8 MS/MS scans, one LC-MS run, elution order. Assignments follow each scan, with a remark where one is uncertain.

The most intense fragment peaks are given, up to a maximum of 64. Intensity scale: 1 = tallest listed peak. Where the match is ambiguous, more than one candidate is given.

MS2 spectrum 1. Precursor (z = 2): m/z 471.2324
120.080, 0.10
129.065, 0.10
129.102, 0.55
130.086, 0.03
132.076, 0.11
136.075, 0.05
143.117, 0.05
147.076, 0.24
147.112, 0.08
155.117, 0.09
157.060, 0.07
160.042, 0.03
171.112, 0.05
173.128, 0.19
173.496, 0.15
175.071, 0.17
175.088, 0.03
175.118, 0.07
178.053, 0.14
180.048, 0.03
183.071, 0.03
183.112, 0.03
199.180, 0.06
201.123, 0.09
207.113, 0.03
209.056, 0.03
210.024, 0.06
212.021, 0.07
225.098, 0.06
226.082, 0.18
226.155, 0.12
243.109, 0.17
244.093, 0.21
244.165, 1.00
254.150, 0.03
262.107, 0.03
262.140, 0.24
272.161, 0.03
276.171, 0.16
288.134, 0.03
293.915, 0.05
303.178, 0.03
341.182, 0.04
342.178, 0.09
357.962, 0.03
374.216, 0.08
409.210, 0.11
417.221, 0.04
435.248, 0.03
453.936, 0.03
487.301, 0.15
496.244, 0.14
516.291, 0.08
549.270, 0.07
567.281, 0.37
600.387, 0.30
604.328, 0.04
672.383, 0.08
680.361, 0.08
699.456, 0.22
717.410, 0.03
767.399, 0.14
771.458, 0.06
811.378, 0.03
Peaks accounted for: immonium F (120.08) | a2 (147.08) | b2-H2O (157.06) | b2 (175.07) | b3-H2O (244.09) | internal SIA-H2O (254.15) | b3 (262.11) | y2 (262.14) | internal SIA (272.16) | y3 (409.21) | y4 (496.24) | y5-H2O (549.27) | y5 (567.28) | y6 (680.36) | y7 (767.40)
Call: SSSIASFKD
ID confidence: firm
Matched intensity: 28%
Bond coverage: 6 of 8
Measured neutral mass: 940.450 Da
Termini: one end was not made by the enzyme

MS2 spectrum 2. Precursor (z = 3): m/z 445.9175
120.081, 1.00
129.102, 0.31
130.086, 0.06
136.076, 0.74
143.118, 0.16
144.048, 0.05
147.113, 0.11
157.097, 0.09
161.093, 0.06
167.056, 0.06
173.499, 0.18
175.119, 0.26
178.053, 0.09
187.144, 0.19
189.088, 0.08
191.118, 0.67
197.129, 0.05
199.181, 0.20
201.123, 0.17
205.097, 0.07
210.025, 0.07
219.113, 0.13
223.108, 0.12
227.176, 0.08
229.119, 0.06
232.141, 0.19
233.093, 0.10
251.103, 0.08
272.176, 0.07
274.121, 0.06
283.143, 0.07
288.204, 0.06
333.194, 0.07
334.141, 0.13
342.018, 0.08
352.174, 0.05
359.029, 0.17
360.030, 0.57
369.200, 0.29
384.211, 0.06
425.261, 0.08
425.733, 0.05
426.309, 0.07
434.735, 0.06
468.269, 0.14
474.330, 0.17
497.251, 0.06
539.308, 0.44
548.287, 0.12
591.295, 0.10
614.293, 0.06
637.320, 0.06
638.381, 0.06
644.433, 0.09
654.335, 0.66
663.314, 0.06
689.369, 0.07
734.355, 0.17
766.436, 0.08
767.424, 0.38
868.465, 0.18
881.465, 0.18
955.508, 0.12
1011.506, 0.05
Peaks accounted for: y1 (175.12) | a2 (199.18) | b2 (227.18) | y2 (288.20) | y3 (425.26) | y9-NH3++ (497.25) | y5 (638.38) | y7 (766.44) | y8 (881.47)
Call: LLVEN[Deamidated]GANVHIR
ID confidence: tentative
Also possible: LLVENGAN[Deamidated]VHIR [speculative]
The site of the modification is ambiguous.
Measured neutral mass: 1334.731 Da

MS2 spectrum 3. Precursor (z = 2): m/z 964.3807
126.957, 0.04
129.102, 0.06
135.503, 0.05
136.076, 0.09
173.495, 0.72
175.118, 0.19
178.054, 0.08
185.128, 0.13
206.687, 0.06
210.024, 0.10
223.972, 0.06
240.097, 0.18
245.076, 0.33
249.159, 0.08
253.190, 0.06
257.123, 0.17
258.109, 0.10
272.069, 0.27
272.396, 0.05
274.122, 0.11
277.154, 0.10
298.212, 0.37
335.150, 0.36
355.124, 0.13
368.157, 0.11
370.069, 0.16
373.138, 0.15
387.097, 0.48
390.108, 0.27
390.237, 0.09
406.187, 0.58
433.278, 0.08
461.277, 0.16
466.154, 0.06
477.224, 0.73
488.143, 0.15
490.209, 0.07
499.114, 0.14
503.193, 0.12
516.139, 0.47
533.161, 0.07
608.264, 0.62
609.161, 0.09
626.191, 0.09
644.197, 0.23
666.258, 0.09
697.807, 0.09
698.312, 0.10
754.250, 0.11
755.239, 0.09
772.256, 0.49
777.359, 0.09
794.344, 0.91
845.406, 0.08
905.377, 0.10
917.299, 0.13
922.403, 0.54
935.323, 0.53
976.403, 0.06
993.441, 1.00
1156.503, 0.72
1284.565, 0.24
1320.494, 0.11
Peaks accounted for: -
Call: no confident match
Measured neutral mass: 1926.747 Da

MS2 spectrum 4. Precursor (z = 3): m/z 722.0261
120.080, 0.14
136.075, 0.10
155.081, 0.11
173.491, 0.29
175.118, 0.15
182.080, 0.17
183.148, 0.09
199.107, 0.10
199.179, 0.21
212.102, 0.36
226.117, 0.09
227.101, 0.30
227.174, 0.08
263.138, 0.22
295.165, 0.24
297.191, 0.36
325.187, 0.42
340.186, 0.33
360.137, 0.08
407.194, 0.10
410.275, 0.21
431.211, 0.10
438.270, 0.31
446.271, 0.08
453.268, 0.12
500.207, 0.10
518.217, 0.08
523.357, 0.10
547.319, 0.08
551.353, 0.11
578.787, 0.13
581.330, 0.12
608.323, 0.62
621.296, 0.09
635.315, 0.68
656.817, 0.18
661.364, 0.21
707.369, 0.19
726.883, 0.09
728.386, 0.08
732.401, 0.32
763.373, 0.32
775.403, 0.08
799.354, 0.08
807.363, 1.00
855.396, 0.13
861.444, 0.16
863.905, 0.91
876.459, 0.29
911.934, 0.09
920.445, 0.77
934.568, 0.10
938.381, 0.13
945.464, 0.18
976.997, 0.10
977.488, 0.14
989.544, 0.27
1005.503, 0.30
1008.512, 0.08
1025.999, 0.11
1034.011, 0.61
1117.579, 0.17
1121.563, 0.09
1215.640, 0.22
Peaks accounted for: immonium F (120.08) | b2 (155.08) | y1 (175.12) | internal LL-CO (199.18) | b3 (212.10) | internal LL (227.17) | a4 (297.19) | b4 (325.19) | a5 (410.28) | b5 (438.27) | y4 (446.27) | a6 (523.36) | y5 (547.32) | b6 (551.35) | y6 (661.36) | y7 (732.40) | y15++ (807.36) | y16-NH3++ (855.40) | y8 (861.44) | y16++ (863.91) | y17-NH3++ (911.93) | y17++ (920.45) | b10 (945.46) | y18++ (977.00) | y19++ (1005.50) | y9 (1008.51) | y20++ (1034.01)
Call: PGGLLLGDEAPNFEANTTIGR with a sodium ion in place of a proton (+21.982 Da) (unlocalised)
ID confidence: good
Measured neutral mass: 2163.056 Da

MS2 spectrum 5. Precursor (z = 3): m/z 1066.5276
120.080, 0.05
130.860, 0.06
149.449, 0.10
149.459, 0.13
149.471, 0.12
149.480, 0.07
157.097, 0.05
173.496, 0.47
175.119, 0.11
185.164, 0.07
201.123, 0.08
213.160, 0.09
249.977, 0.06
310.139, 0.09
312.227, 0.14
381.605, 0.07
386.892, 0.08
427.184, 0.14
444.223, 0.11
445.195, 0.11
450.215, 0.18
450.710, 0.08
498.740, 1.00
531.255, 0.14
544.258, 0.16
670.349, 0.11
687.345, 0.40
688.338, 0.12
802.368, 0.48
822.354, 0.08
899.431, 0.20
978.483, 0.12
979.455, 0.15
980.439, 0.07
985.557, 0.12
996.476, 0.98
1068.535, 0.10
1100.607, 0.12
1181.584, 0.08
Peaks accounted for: b2 (157.10) | y1 (175.12) | internal VL-CO (185.16) | internal LS (201.12) | internal VL (213.16) | internal PPN[Deamidated] (310.14) | y4 (444.22) | y9++ (450.22) | y10++ (498.74) | b7 (687.35) | y8 (802.37) | y9 (899.43) | y10-NH3 (979.46) | y10 (996.48)
Call: GVLSQAMVMC[Carbamidomethyl]ASSPEKVEILAPPN[Deamidated]GSVPGDR
ID confidence: tentative
Measured neutral mass: 3196.561 Da

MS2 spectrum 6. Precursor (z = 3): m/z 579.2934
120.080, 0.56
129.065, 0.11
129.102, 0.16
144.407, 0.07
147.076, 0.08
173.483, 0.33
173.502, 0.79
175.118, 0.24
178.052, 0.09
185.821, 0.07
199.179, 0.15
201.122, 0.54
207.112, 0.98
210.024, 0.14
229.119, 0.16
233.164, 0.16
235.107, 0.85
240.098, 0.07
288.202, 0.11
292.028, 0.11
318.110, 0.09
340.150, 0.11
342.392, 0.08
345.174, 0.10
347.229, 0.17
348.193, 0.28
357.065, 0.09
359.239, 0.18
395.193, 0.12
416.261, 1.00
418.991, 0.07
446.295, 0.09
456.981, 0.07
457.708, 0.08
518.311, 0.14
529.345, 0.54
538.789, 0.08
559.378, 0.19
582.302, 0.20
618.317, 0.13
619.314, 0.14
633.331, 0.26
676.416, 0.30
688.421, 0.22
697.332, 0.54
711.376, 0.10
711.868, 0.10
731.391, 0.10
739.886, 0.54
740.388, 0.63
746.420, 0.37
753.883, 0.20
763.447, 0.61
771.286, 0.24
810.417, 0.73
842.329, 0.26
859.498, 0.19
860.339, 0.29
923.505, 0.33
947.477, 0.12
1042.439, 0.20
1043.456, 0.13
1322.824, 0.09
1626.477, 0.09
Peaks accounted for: immonium F (120.08) | y1 (175.12) | b2-H2O (240.10) | y2 (288.20) | internal ISF (348.19) | y3 (359.24) | y4 (416.26) | y5 (529.35) | y6 (676.42) | y13++ (711.38) | y14++ (739.89) | y14++ 13C (740.39) | y7-NH3 (746.42) | y7 (763.45) | b7-H2O (771.29) | b8-H2O (842.33) | y8-NH3 (859.50) | b8 (860.34) | b10-H2O (1042.44)
Call: EQGPEPEAISFLGALR with a sodium ion in place of a proton (+21.982 Da); the site is not settled
ID confidence: good
Measured neutral mass: 1734.858 Da

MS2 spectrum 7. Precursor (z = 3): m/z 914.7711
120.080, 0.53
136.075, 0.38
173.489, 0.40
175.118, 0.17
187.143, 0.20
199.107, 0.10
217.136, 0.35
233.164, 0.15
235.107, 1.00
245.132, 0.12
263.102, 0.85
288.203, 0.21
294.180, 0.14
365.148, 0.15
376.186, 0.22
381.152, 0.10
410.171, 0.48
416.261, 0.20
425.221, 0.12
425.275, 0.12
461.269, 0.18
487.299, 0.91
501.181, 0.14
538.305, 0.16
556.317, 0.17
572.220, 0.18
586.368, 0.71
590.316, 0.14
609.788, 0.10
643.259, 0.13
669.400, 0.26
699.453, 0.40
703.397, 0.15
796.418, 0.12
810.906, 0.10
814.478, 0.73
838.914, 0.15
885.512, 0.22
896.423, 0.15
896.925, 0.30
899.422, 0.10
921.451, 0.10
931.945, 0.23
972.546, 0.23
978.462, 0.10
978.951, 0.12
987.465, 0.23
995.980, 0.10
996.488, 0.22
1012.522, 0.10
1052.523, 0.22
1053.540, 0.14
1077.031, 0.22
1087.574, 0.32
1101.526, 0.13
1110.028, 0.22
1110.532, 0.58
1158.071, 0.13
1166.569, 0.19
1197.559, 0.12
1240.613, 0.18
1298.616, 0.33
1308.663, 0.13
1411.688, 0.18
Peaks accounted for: immonium F (120.08) | immonium Y (136.08) | a2 (235.11) | b2 (263.10) | internal FLD (376.19) | internal AN[Deamidated]GH (381.15) | b3 (410.17) | y7-NH3++ (425.22) | y4 (461.27) | y5 (590.32) | y6 (703.40) | y15++ (838.91) | y16++ (896.42) | y16++ 13C (896.93) | y17++ (931.95) | y8-NH3 (978.46) | y18-NH3++ (987.47) | y18++ (995.98) | y18++ 13C (996.49) | y19++ (1052.52) | y20-NH3++ (1101.53) | y20++ (1110.03) | y9 (1110.53) | y21-NH3++ (1158.07) | y21++ (1166.57) | y10 (1197.56) | y11 (1298.62) | y12 (1411.69)
Call: DFFLDLQAN[Deamidated]GHAITSDEYLENSLK at M+1
ID confidence: good
Matched intensity: 48%
Bond coverage: 15 of 23
Measured neutral mass: 2741.291 Da (M+1 peak)

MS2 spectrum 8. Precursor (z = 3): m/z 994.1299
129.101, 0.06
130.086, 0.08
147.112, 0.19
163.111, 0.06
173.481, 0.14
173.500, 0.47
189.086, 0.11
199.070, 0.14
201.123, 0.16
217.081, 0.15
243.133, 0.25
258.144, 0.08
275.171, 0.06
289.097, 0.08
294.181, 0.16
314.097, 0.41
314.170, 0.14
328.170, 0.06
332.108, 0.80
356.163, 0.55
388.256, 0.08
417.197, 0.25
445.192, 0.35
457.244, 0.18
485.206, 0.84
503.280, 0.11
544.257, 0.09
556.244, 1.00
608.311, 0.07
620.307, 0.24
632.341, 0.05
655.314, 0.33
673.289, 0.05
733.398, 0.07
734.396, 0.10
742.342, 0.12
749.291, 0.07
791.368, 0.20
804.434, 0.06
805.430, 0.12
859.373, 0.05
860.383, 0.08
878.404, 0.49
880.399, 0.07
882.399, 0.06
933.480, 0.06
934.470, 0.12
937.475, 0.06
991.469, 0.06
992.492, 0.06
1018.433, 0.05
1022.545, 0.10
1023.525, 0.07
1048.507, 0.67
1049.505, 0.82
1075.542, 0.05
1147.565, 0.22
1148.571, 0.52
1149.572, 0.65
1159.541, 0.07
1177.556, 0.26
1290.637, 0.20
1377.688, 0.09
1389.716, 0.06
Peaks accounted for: y1-H2O (129.10) | y1-NH3 (130.09) | y1 (147.11) | internal TS (189.09) | internal LS (201.12) | internal IE (243.13) | y2-NH3 (258.14) | y2 (275.17) | internal C[Carbamidomethyl]Q (289.10) | internal IEA (314.17) | a3 (328.17) | b3 (356.16) | y3 (388.26) | b4 (485.21) | y4 (503.28) | b5 (556.24) | b6 (655.31) | b7 (742.34) | y6 (791.37) | y7-H2O (860.38) | y7 (878.40) | b9-H2O (882.40) | y9 (1048.51) | y9 13C (1049.51) | y10-H2O (1159.54) | y10 (1177.56) | y11 (1290.64) | y12 (1389.72)
Call: C[Pyro-carbamidomethyl]VIEAVSSAC[Carbamidomethyl]QSQTSVLEGLSC[Carbamidomethyl]QDLQK
ID confidence: fair
Measured neutral mass: 2979.368 Da

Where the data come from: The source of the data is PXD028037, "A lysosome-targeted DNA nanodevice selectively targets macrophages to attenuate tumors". The sample was taken from Mus musculus. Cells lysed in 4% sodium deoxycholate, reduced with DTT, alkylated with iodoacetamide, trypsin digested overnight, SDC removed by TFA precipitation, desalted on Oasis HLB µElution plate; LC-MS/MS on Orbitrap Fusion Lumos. The proteins had been digested by trypsin. The mass spectrometer used was Orbitrap Fusion Lumos, with HCD as the fragmentation method.